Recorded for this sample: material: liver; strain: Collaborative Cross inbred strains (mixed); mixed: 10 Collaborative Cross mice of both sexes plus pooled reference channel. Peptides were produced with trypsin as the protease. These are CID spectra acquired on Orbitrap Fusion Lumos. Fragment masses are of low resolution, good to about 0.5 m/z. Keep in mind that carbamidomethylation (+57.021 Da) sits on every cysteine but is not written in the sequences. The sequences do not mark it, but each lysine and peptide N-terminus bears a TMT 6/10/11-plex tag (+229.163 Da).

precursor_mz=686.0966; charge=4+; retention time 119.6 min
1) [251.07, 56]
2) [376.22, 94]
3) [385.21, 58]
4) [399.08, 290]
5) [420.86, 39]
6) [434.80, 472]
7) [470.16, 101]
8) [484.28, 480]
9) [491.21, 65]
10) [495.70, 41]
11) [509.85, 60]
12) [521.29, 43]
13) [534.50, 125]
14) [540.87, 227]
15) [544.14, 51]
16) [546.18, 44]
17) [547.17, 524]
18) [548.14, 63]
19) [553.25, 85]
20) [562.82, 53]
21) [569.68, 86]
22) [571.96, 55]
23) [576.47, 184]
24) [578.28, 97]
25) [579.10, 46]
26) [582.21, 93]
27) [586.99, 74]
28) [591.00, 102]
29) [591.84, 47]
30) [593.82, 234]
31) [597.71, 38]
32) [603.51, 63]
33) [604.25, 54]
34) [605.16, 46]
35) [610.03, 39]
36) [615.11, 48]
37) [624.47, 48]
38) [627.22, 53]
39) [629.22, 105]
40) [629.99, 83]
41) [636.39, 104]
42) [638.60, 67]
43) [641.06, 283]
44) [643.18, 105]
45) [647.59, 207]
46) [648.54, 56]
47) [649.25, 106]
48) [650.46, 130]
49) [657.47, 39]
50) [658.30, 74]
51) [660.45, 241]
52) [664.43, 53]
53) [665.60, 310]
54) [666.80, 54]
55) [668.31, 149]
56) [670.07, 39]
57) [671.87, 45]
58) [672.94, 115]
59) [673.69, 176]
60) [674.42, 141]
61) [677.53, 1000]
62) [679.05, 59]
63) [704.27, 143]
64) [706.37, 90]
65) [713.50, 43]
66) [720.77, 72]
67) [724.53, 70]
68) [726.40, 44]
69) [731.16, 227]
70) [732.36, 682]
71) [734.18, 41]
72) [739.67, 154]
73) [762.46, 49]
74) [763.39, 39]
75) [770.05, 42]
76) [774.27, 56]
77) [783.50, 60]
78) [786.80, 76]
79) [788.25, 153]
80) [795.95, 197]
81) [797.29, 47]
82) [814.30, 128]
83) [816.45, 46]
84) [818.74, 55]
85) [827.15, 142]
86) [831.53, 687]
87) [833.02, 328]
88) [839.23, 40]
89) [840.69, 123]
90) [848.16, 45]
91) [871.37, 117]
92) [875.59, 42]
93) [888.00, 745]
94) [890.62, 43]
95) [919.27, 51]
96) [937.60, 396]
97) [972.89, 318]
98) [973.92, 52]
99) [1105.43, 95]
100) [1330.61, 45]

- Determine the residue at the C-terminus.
  Arginine (R).

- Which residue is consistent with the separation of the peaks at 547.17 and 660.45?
  Observed 113.28, residue mass 113.08, matched to leucine or isoleucine (L/I).

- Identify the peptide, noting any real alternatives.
  AMDLHAVLAEMPQPHGPPMQWR
Confidence: confident, 99%

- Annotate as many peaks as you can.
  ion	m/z
y15^2	888.00
y14^2	831.53
y19^3	732.36
b3	547.17
b7^2	484.28
b6^2	434.80
y16^2	937.60
y17^2	972.89
y11^2	665.60
b10^2	641.06
b4	660.45
y12^2	731.16
b8^2	540.87
y13^2	795.95
b9^2	576.47
y6	814.30
y7	871.37
y17^3	649.25
y9	1105.43
b11^2	706.37
y9^2	553.25
b3 isotope	548.14
y11	1330.61

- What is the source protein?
  Nuclear receptor-binding protein 2 (Nrbp2, Q91V36), residues 336 to 357.